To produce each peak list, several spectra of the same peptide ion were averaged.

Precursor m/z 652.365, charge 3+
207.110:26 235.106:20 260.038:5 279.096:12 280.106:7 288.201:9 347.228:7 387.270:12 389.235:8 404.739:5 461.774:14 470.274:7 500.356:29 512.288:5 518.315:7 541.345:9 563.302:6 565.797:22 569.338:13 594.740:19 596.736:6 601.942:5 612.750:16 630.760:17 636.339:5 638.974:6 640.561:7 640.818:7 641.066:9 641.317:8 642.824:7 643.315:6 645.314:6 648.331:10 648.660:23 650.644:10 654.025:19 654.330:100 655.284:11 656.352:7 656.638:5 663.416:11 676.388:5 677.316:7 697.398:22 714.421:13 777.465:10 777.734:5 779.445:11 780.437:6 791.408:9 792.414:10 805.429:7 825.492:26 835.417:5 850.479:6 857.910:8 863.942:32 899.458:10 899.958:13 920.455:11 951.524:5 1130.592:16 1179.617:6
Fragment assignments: 825.492 = b_7 | 697.398 = b_6 | 565.797 = y_10²⁺ | 1130.592 = y_10 | 461.774 = b_8²⁺ | 569.338 = b_5 | 920.455 = y_8 | 791.408 = y_7 | 541.345 = a_5 | 518.315 = b_9²⁺ | 470.274 = b_4 | 347.228 = y_3 | 563.302 = y_5 | 676.388 = y_6 | 404.739 = b_7-NH3²⁺
Possible peptides:
#1 AIREVQKPLEDITDSLK, near certain, 99%
Modified residues: none
Theoretical neutral mass: 1954.0735 Da
Order not shown by the fragments: A1-E4, T13-D14, S15-K17

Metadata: Sampled organism(s): Zea mays. Dissociation method: CID.